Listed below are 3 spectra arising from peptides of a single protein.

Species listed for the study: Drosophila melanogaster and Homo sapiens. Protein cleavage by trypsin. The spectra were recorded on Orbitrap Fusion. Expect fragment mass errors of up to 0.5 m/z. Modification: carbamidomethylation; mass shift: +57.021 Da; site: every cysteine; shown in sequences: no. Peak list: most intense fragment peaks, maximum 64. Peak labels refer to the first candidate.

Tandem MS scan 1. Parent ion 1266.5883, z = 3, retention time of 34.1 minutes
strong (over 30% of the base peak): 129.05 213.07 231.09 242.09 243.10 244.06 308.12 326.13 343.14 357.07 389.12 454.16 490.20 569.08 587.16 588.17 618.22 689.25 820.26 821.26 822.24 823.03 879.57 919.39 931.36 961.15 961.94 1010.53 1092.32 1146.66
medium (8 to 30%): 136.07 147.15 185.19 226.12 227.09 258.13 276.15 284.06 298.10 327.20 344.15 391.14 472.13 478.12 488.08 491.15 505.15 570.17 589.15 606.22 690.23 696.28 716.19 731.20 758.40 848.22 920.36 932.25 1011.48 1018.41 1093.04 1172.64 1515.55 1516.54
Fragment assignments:
y1 +K: 147.15
y2 +E: 276.15
y3 +L: 389.12
y4 +T: 490.20
y5 +Q: 618.22
y6 +A: 689.25
y7 +M: 820.26
y8 +V: 919.39
y9 +V: 1018.41
y14: 1515.55
y14++: 758.40
y16++ +NK: 879.57
y17++ +Y: 961.15
y18++ +V: 1010.53
y19++ +Y: 1092.32
b2 +ET: 231.09
b4 +IQ: 472.13
b5 +D: 587.16
b7 +FN: 848.22
y1-H2O: 129.05
y2-H2O: 258.13
b4-H2O: 454.16
b6-H2O: 716.19
b8-H2O: 931.36
imm(Y): 136.07
y6 isotope: 690.23
y7 isotope: 821.26
y8 isotope: 920.36
Possible sequences:
1. ETIQDFNTMFNNCYVYNKPGEDVVVMAQTLEK | confident

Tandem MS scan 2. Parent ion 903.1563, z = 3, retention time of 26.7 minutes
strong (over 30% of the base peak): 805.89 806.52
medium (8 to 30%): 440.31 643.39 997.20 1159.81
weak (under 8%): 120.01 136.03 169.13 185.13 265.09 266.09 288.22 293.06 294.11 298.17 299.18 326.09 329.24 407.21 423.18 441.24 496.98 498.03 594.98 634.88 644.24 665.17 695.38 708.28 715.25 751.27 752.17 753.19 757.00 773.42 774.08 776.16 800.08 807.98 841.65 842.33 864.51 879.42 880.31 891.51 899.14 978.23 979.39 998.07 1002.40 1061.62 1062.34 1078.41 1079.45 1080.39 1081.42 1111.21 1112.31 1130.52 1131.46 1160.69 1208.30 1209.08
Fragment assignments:
y3 +PGR: 329.24
y8: 879.42
y8++: 440.31
y11++ +PVI: 594.98
y12++ +P: 643.39
y14++ +VQ: 757.00
y17++ +NGI: 899.14
y19++ +PV: 997.20
y20++ +E: 1061.62
y21++ +V: 1111.21
y22++ +P: 1159.81
y23++ +P: 1208.30
y23+++: 805.89
b2 +YE: 293.06
b6: 715.25
a2: 265.09
y8 isotope: 880.31
Possible sequences:
1. YEPPVEPVNGIVQPPVIPPAERPGR | confident

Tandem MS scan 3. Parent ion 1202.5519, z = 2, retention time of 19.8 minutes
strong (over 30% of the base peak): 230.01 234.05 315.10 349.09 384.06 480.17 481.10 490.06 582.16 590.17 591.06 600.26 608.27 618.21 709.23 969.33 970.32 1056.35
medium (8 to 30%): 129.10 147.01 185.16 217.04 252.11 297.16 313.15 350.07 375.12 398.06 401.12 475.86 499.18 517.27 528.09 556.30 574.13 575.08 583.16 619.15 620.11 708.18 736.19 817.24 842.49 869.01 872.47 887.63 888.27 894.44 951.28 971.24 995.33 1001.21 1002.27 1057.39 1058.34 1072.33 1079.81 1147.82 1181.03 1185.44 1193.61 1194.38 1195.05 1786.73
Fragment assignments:
y1 +K: 147.01
y2 +S: 234.05
y3 +D: 349.09
y4 +M: 480.17
y5 +Q: 608.27
y6 +T: 709.23
y7 +Y: 872.47
y8 +P: 969.33
y9 +S: 1056.35
y10 +E: 1185.44
y16: 1786.73
y18++ +TT: 995.33
b3 +KAD: 315.10
b5 +TT: 517.27
b6 +T: 618.21
b11: 1072.33
y1-H2O: 129.10
y2-NH3: 217.04
y8-H2O: 951.28
b3-H2O: 297.16
b4-H2O: 398.06
b5-H2O: 499.18
b6-H2O: 600.26
y5-H2O or a6: 590.17
precursor-H2O++: 1193.61
b6 isotope: 619.15
y8 isotope: 970.32
y9 isotope: 1057.39
Possible sequences:
1. KADTTTPTANAFESPYTQMDSK | confident

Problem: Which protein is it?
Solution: Homeotic protein female sterile (fs(1)h, P13709, Drosophila melanogaster).